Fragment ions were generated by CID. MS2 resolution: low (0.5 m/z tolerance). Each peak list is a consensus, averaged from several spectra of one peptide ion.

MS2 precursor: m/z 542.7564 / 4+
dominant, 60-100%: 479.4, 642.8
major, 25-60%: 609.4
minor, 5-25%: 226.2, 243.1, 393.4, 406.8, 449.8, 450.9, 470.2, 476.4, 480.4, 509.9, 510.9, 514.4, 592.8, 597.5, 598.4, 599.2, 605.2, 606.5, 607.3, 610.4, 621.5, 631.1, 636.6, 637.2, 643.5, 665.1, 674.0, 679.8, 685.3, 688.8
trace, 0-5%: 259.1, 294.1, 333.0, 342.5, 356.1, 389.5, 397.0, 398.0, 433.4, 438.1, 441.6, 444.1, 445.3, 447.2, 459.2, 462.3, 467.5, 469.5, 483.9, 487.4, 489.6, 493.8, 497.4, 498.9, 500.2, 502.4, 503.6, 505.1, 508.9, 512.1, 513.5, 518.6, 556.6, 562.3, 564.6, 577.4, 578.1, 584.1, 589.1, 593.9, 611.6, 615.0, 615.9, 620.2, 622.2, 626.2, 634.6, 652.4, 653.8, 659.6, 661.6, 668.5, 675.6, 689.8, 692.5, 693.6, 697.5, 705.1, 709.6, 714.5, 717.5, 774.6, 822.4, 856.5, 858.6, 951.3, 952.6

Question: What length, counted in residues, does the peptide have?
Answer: Its length is 19 residues.

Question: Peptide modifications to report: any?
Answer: Yes: oxidation on M9.

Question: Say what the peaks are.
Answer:
393.4 y7²⁺
450.9 y8²⁺ +D
479.4 y9²⁺ +G
609.4 y11²⁺ +M(+15.99)L
674.0 y12²⁺ +E
642.8 y17³⁺
243.1 b2 +NQ
356.1 b3 +L
622.2 b5 +EH
822.4 b7 +SL
476.4 b8²⁺ +E
606.5 b10²⁺ +M(+15.99)L
605.2 y16³⁺ or b5-NH3

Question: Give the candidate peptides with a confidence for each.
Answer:
1. NQLEHSLEM(+15.99)LGDTSGHLDR (firm, 99%)

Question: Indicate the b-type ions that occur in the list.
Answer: b2, b3, b5, b7, b8 and b10.